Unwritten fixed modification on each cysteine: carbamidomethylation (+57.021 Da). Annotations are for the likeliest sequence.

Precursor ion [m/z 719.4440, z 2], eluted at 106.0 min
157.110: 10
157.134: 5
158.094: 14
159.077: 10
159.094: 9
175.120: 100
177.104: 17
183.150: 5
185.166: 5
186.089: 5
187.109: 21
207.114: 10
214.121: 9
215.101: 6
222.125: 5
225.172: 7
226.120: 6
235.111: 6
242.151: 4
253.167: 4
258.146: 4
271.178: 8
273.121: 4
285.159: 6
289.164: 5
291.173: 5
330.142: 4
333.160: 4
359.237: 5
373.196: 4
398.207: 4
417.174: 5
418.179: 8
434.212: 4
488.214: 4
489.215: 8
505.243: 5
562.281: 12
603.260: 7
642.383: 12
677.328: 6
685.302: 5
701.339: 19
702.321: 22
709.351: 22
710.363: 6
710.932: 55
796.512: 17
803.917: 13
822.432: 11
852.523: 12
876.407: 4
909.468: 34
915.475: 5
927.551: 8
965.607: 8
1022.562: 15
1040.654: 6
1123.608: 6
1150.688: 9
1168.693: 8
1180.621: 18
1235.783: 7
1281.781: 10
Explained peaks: 157.110 = y1-H2O, 158.094 = y1-NH3, 175.120 = y1, 253.167 = b2-NH3, 271.178 = y2-NH3, 373.196 = internal-QLM, 642.383 = b5, 710.932 = precursor-NH3++, 796.512 = y7, 852.523 = b7, 927.551 = y8, 965.607 = b8, 1040.654 = y9, 1150.688 = b10, 1168.693 = y10, 1281.781 = y11
What it could be:
1) RLQLMPILGQLR - very high
Mods: none | Molecular formula: C64H116N20O15S | Theoretical neutral mass: 1436.8650 Da | Error: +5.9 ppm | Share of listed intensity explained: 40% | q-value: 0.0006 | Taxon: Bombyx mori | Precursor neutral mass: 1436.873 Da
Another precursor seems to contribute: TGVGTLSIFGAMQR, 2+, precursor 719.38. Ions: 159.077 = b2, 258.146 = b3, 562.281 = y5, 709.351 = y6, 822.432 = y7, 909.468 = y8, 1022.562 = y9, 1123.608 = y10, 1180.621 = y11

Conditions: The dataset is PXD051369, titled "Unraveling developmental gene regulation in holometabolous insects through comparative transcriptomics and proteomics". The biological source of the sample is Bombyx mori. Sample details: material: whole animal; time: egg, freshly laid (white); stage: egg. Digestion enzyme: trypsin. Measured on Orbitrap Exploris 480 (HCD).